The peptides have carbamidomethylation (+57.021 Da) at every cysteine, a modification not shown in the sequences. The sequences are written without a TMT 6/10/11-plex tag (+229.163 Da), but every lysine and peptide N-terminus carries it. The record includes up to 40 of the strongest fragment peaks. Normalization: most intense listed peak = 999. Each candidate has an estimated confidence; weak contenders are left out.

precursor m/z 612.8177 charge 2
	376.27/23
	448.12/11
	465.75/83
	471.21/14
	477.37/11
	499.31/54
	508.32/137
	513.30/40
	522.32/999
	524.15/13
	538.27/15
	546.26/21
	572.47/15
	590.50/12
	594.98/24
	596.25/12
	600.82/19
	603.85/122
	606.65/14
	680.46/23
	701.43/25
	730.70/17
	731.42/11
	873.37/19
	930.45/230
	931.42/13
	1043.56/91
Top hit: LQTEGDGIY [0.99]
Mods: only the fixed ones; Molecular formula: C51[13C]4H86N11[15N]O19; Mass error: -2.3 ppm; Intensity explained: 23%; Neutral mass: 1223.621 Da; Peptide ends: one end was not made by the enzyme
Fragment annotation: 701.43 -> b4; 930.45 -> b7; 1043.56 -> b8; 603.85 -> p-H2O²⁺; 931.42 -> b7 iso1

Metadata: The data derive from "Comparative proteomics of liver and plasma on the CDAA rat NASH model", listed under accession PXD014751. Sample origin: Rattus norvegicus. Sample conditions: strain: Han Wistar (RjHan:WI); time: 12 weeks on diet; diet: CDAA and CSAA animals mixed in one TMT plex. Cleavage enzyme: trypsin. Instrument used: Orbitrap Fusion Lumos. Fragmentation used: CID. Low-resolution MS/MS; allow 0.5 m/z on fragment masses.